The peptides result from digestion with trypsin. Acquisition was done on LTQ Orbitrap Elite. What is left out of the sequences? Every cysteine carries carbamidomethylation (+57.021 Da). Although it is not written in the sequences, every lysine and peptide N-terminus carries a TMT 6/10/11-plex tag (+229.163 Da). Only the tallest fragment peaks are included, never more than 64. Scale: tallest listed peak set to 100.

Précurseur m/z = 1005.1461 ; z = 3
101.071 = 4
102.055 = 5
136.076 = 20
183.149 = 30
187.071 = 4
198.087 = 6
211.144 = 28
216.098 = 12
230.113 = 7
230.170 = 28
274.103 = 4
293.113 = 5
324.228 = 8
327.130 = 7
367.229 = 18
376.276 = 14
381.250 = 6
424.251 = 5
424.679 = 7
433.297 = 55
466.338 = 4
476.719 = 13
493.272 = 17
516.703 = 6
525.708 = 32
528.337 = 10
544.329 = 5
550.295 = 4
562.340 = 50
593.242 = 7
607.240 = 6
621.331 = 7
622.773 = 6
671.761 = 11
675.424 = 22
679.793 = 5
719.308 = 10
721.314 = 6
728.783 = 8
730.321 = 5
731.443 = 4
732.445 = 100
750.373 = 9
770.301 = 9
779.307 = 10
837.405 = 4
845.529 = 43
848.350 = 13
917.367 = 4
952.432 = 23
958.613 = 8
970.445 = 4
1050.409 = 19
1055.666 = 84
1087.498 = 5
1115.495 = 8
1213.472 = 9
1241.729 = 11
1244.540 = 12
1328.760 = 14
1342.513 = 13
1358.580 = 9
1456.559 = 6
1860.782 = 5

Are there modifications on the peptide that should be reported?
Reportable modification: yes; phosphorylation on S3.

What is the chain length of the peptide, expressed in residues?
It contains 24 residues.

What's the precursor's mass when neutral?
In daltons, 3012.416, from (m/z − 1.00728) × 3.

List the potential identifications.
  HGS[Phospho]GAESDYENTQSGEPLLGLEGK: confident, 99%

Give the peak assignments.
imm(Q) 101.071
imm(E) 102.055
imm(Y) 136.076
internal PL-CO 183.149
internal GE 187.071
internal NT-H2O 198.087
internal PL 211.144
internal NT 216.098
internal TQ 230.113
intact tag 230.170
internal SGE 274.103
internal YE 293.113
internal PLL 324.228
b1 367.229
y1 376.276
internal PLLG 381.250
b2 424.251
b6²⁺ 424.679
y2 433.297
b8-H3PO4²⁺ 476.719
b3-H3PO4 493.272
b8-H2O²⁺ 516.703
b8²⁺ 525.708
y8²⁺ 528.337
y3-H2O 544.329
b4-H3PO4 550.295
y3 562.340
b9²⁺ 607.240
b5-H3PO4 621.331
b10-H3PO4²⁺ 622.773
b10²⁺ 671.761
y4 675.424
b11-H3PO4²⁺ 679.793
b5 719.308
b11²⁺ 728.783
b12-H3PO4²⁺ 730.321
y5 732.445
b6-H3PO4 750.373
b12-H2O²⁺ 770.301
b12²⁺ 779.307
b7-H3PO4 837.405
y6 845.529
b6 848.350
b7-H2O 917.367
b8-H3PO4 952.432
y7 958.613
b8 1050.409
y8 1055.666
b9-H3PO4 1115.495
b9 1213.472
y10 1241.729
b10-H3PO4 1244.540
y11 1328.760
b10 1342.513
b11-H3PO4 1358.580
b11 1456.559
b16-H3PO4 1860.782

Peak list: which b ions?
b1, b2, b5, b6, b8, b9, b10, b11 and b12.